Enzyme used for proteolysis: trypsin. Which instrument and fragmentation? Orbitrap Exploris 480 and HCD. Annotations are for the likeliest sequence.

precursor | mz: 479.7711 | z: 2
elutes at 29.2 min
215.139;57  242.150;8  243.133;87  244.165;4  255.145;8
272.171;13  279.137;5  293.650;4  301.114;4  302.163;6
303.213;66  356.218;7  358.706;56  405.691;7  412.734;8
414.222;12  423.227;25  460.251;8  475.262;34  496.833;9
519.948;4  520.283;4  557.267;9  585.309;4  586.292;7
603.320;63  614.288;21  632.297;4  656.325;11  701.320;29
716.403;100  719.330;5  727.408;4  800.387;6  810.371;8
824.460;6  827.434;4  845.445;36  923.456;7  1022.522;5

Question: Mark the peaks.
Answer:
m/z 303.213: y2
m/z 475.262: y4
m/z 603.320: y5
m/z 302.163: y5^2+
m/z 716.403: y6
m/z 358.706: y6^2+
m/z 845.445: y7
m/z 423.227: y7^2+
m/z 243.133: b2
m/z 356.218: b3
m/z 656.325: b6
m/z 585.309: y5-H2O
m/z 586.292: y5-NH3
m/z 293.650: y5-NH3^2+
m/z 827.434: y7-H2O
m/z 414.222: y7-H2O^2+
m/z 215.139: a2
m/z 242.150: IQ internal
m/z 301.114: QGD internal

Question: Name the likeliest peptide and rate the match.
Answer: IEIQGDKR (0.99)

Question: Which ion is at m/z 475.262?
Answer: m/z 475.262, ion y4, the last 4 residues (GDKR), charge 1+.

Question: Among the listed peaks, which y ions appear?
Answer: y2, y4, y5, y6 and y7.

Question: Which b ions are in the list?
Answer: b2, b3 and b6.